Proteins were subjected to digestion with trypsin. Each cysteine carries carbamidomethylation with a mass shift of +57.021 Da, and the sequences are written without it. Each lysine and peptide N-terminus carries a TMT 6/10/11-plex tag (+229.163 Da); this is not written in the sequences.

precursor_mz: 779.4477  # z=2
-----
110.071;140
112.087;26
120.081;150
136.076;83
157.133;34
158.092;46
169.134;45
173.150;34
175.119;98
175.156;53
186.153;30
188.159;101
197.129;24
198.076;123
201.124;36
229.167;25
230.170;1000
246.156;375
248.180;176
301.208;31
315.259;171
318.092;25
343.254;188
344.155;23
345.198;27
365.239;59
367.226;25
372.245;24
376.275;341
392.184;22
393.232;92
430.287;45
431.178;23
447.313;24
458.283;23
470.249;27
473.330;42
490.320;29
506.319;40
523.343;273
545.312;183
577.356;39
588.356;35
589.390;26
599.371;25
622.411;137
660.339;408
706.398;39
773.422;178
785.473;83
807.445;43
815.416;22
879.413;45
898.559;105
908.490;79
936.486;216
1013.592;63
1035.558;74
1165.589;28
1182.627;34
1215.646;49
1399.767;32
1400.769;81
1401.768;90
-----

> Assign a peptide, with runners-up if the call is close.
{"ISDDLYVFK": "99%"}

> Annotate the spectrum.
- 230.170: tag ion
- 660.339: b4
- 376.275: y1
- 523.343: y2
- 936.486: b6
- 343.254: b1
- 545.312: b3
- 773.422: b5
- 315.259: a1
- 120.081: immonium F
- 622.411: y3
- 898.559: y5
- 785.473: y4
- 136.076: immonium Y
- 908.490: a6
- 1035.558: b7
- 1013.592: y6
- 1215.646: y8
- 430.287: b2
- 506.319: y2-NH3
- 1182.627: b8
- 318.092: internal-SDD
- 431.178: internal-SDDL
- 392.184: internal-DLY

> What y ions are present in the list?
y1, y2, y3, y4, y5, y6 and y8.

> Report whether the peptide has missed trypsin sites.
No, none.

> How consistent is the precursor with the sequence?
The m/z calculates to 779.4501, so the error is -3.0 ppm.

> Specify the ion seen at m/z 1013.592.
mz=1013.592; ion=y6; description=the last 6 residues (DLYVFK), charge 1+